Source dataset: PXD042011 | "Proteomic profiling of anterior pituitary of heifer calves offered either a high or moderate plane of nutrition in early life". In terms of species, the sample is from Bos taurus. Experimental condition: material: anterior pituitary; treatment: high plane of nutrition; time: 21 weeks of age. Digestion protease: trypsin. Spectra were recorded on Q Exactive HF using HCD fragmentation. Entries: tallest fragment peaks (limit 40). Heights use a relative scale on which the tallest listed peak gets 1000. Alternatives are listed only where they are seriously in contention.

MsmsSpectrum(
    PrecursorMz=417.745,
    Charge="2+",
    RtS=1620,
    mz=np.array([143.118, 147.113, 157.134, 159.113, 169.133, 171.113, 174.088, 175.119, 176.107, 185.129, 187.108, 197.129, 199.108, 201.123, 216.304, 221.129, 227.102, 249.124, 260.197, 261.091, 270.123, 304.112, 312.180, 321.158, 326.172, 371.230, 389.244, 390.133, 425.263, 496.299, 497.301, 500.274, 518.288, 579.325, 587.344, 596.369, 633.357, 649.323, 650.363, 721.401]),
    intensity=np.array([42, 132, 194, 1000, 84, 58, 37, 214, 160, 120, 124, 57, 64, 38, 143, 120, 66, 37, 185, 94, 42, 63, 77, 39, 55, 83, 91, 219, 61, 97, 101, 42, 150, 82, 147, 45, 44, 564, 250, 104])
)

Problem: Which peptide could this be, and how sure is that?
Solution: LAAGALYR (confident, 99%)

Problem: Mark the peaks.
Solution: 157.134 = a2 | 175.119 = y1 | 185.129 = b2 | 321.158 = y2-NH3 | 579.325 = y5 | 650.363 = y6 | 721.401 = y7

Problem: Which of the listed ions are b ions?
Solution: b2.

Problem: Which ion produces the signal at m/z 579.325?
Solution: m/z 579.325 is due to y5, that is, the last 5 residues (GALYR), charge 1+.